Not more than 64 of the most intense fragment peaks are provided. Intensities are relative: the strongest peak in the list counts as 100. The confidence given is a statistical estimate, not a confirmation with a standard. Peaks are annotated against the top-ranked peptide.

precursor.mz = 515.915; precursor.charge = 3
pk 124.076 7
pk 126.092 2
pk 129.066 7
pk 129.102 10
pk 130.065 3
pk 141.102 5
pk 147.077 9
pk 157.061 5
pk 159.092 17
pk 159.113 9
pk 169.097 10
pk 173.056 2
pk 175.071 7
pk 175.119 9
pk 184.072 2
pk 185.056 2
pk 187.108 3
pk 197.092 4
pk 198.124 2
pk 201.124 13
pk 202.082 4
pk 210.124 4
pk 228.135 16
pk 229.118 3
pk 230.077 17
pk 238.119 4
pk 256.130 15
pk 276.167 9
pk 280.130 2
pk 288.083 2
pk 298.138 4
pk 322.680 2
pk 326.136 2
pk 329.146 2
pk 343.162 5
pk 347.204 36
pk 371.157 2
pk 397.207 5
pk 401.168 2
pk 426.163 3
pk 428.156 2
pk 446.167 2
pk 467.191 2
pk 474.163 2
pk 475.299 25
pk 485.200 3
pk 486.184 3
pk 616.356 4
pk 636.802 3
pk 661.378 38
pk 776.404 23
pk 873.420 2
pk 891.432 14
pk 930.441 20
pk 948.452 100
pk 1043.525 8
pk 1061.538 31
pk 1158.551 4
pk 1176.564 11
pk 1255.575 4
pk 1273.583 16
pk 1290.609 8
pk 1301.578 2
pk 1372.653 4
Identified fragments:
147.077: a2
157.061: b2-H2O
159.092: W immonium
159.113: int(SV-CO)
169.097: int(SV-H2O)
173.056: int(GD)
175.071: b2
175.119: y1
187.108: int(SV)
256.130: b3-H2O
276.167: y2
288.083: int(GDD)
322.680: y5-NH3²⁺
347.204: y3
371.157: b4-NH3
401.168: int(IGDD)
467.191: b5-H2O
474.163: int(GDDW)
475.299: y4
485.200: b5
636.802: y11²⁺
661.378: y5
776.404: y6
873.420: y7-H2O
891.432: y7
930.441: y8-H2O
948.452: y8
1043.525: y9-H2O
1061.538: y9
1158.551: y10
1255.575: y11-NH3
Candidate sequences: {"SSVND[Dehydrated]IGDDWKATR": "75%", "SS[Dehydrated]VNDIGDDWKATR": "5%", "S[Dehydrated]SVNDIGDDWKATR": "5%"}
Protein: Avidin (AVD, P02701)
Neutral mass: 1544.723 Da

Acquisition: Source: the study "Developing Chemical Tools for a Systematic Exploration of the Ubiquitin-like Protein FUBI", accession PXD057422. Species sampled: Homo sapiens. The sample: strain: HEK293T; material: cell lysate pulldown; extract: neutravidin affinity pulldown. Proteins were cut into peptides with trypsin. These spectra were measured on Orbitrap Exploris 480. Charge deconvolution was applied to those fragments whose charge was readable.